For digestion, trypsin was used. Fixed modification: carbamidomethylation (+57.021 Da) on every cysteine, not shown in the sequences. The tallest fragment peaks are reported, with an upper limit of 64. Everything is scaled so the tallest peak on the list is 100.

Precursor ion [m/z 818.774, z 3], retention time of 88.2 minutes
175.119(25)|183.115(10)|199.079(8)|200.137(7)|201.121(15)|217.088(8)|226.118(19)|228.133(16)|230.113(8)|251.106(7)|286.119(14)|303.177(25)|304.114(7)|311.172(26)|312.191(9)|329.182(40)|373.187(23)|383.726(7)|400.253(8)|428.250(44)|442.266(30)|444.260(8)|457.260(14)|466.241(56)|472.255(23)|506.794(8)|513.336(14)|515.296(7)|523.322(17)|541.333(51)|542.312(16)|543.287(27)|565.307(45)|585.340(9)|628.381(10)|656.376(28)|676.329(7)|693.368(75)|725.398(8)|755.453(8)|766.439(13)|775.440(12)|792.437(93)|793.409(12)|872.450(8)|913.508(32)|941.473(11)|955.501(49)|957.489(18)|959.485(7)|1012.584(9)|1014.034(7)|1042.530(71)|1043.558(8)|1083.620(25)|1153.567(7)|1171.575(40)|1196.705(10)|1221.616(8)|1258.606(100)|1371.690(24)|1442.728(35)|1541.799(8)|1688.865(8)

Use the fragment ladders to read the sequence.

The 3+ precursor at m/z 818.774 corresponds to a neutral mass of 2453.300 Da.

y series, read from the C-terminus, starting from water plus a proton (19.018):
y1 175.119: +156.101 = R
y2 303.177: +128.058 = Q
y3 466.241: +163.064 = Y
y4 565.307: +99.066 = V
y5 693.368: +128.061 = Q
y6 792.437: +99.069 = V
y7 955.501: +163.064 = Y
y8 1042.530: +87.029 = S
y9 1171.575: +129.045 = E
y10 1258.606: +87.031 = S
y11 1371.690: +113.084 = L/I
y12 1442.728: +71.038 = A
y13 1541.799: +99.071 = V
y14 1688.865: +147.066 = F
The last y ion falls 765.44 short of MH+, which corresponds to a stretch of undetermined residues

Beginning at a proton (1.007), read the b ions from the N-terminus:
b2 201.121: +200.114 = maybe L/I + S, or T + V; order not shown
b3 329.182: +128.061 = Q
b4 428.250: +99.068 = V
b5 541.333: +113.083 = L/I
b7 766.439: +225.106 = maybe P + Q; order not shown
b8 913.508: +147.069 = F
b9 1012.584: +99.076 = V
b10 1083.620: +71.036 = A
b11 1196.705: +113.085 = L/I

Reading, N- to C-terminus: [200.114]QVL[225.106]FVALSESYVQVYQR (unresolved stretches are given as masses). L = Leu or Ile.

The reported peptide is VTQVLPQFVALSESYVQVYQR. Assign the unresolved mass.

200.114 = VT (calculated 200.116)
225.106 = PQ (calculated 225.111)
Peptide mass: 2453.295 Da (calculated).

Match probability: 0.99
Annotated peaks: 175.119 (y1) | 303.177 (y2) | 466.241 (y3) | 565.307 (y4) | 693.368 (y5) | 792.437 (y6) | 955.501 (y7) | 1042.530 (y8) | 1171.575 (y9) | 1258.606 (y10) | 1371.690 (y11) | 1442.728 (y12) | 1541.799 (y13) | 1688.865 (y14) | 957.489 (y16++) | 1014.034 (y17++) | 201.121 (b2) | 329.182 (b3) | 428.250 (b4) | 541.333 (b5) | 766.439 (b7) | 913.508 (b8) | 1012.584 (b9) | 1083.620 (b10) | 1196.705 (b11) | 1153.567 (y9-H2O) | 183.115 (b2-H2O) | 311.172 (b3-H2O) | 523.322 (b5-H2O) | 400.253 (a4) | 513.336 (a5) | 226.118 (PQ internal) | 228.133 (QV internal) | 230.113 (TQ internal) | 304.114 (SES internal) | 373.187 (PQF internal) | 442.266 (TQVL internal) | 472.255 (PQFV internal) | 656.376 (PQFVAL internal)